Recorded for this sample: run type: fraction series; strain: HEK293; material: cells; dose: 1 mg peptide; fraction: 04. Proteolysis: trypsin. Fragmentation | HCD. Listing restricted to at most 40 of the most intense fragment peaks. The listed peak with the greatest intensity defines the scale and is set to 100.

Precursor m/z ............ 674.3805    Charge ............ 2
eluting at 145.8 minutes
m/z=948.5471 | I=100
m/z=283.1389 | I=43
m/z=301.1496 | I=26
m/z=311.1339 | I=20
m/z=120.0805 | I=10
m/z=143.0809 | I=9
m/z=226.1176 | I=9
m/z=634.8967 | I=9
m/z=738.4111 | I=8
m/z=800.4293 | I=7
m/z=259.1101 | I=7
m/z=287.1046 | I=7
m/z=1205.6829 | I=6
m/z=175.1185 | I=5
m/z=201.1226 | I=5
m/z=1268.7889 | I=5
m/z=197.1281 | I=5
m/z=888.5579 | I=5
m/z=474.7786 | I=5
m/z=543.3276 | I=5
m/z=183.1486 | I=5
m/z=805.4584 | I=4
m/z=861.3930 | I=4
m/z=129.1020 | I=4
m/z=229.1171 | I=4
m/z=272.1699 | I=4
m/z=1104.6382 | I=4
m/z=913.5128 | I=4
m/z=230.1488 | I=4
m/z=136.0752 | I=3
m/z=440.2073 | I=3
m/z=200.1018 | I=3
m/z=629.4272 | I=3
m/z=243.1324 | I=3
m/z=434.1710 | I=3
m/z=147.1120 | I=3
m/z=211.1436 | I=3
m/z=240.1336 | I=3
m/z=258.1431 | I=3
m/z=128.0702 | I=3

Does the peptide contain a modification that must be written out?
Yes, namely carbamylation on the N-terminus.

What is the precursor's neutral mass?
1346.746 Da, i.e. (m/z − 1.00728) × 2.

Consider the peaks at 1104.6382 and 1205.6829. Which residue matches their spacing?
Observed difference: 101.0447. Matching residue: threonine (T). Residue mass: 101.0477.

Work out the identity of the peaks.
136.0752 immonium Y | 143.0809 b1 | 175.1185 y1 | 183.1486 internal-PL-CO | 197.1281 internal-VP | 201.1226 internal-LS | 211.1436 internal-PL | 226.1176 b2-H2O | 240.1336 internal-TGV-H2O | 258.1431 internal-TGV | 283.1389 b3-H2O | 301.1496 b3 | 474.7786 y8^2+ | 738.4111 y6 | 948.5471 y8 | 1104.6382 y10 | 1205.6829 y11

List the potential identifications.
{"[Carbamyl]-VTGVPLSYLLSR": "near certain, 99%"}

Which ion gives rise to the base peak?
At m/z 948.5471 the ion is y8, which denotes the last 8 residues (PLSYLLSR), charge 1+.